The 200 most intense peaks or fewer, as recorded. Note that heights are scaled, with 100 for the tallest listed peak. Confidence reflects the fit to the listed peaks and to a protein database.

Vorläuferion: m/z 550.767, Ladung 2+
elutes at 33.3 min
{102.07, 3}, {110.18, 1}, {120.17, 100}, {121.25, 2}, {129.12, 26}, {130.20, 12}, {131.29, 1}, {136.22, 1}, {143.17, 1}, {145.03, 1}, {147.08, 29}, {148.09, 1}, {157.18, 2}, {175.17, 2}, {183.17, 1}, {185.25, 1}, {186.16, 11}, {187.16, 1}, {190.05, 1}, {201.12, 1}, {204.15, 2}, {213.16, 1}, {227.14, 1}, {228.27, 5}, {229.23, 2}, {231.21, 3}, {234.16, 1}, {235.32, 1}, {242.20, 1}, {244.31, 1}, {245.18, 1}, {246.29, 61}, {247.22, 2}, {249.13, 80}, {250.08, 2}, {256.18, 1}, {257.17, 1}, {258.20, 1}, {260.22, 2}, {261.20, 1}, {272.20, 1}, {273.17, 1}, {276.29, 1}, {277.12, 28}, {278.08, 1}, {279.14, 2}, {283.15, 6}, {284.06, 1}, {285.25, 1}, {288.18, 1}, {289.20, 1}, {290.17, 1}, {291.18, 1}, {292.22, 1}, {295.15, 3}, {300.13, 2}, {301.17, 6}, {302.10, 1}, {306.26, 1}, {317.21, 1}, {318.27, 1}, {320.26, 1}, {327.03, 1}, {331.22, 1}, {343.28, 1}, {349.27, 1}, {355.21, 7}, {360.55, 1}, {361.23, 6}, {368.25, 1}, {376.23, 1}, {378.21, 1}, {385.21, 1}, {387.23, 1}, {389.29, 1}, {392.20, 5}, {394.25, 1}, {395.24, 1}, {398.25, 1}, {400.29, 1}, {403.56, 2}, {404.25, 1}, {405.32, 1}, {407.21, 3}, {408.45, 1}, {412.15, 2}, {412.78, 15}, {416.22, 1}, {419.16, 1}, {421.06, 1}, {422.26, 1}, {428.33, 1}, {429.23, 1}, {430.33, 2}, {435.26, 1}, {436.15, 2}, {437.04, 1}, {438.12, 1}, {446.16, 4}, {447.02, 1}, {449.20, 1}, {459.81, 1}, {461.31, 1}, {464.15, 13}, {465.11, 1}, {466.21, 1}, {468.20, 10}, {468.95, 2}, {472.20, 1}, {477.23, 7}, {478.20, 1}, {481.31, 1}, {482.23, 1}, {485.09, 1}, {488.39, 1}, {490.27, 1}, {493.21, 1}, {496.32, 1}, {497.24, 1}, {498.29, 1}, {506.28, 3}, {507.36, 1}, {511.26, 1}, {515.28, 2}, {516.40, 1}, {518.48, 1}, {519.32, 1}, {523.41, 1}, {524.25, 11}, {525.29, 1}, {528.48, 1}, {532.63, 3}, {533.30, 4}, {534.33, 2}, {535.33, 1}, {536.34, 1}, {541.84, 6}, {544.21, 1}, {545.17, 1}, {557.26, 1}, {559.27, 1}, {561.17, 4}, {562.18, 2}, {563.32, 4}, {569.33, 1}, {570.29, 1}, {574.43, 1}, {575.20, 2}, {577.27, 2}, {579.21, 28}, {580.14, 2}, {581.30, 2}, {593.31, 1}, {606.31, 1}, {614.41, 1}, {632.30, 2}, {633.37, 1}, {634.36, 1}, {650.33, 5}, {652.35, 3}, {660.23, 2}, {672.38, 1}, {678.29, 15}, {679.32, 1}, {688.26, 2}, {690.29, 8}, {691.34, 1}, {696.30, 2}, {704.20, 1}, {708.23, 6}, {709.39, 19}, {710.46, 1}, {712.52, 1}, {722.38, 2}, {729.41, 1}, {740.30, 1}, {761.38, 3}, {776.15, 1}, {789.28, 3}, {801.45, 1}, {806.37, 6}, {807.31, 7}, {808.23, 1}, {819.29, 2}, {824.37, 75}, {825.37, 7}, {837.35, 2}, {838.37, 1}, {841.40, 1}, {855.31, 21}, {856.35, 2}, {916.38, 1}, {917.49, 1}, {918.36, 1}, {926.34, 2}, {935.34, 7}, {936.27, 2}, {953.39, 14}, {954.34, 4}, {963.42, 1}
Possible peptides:
* FEN(+0.98)GKYDVK (high, 99%)
Calculated monoisotopic mass: 1099.5186 Da | Share of listed intensity explained: 53% | Cleavages seen: 8 of 8 | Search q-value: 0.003 | Order not fixed by the main ion series: none
Peaks accounted for: 249.13 -> a2; 824.37 -> y7; 246.29 -> y2; 147.08 -> y1; 277.12 -> b2; 129.12 -> y1-H2O; 855.31 -> b7; 709.39 -> y6; 412.78 -> y7++; 953.39 -> y8; 524.25 -> y4; 468.20 -> y8-H2O++; 935.34 -> y8-H2O; 807.31 -> y7-NH3; 477.23 -> y8++; 825.37 -> y7 M+1; 355.21 -> y6++; 541.84 -> p-H2O++; 361.23 -> y3; 806.37 -> y7-H2O; 392.20 -> b3; 506.28 -> y4-H2O; 652.35 -> y5; 577.27 -> b5; 837.35 -> b7-H2O; 856.35 -> b7 M+1; 936.27 -> y8-H2O M+1; 507.36 -> y4-H2O M+1; 808.23 -> y7-NH3 M+1; 525.29 -> y4 M+1; 710.46 -> y6 M+1; 838.37 -> b7-H2O M+1

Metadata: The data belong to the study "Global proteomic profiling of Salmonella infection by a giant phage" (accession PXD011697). Sample organism: Salmonella phage SPN3US. Conditions of this sample: material: cells; medium: M9CA medium with glucose. The protease here was trypsin. Tandem mass spectra were obtained on Orbitrap Fusion Lumos. MS2 resolution: low (0.5 m/z tolerance).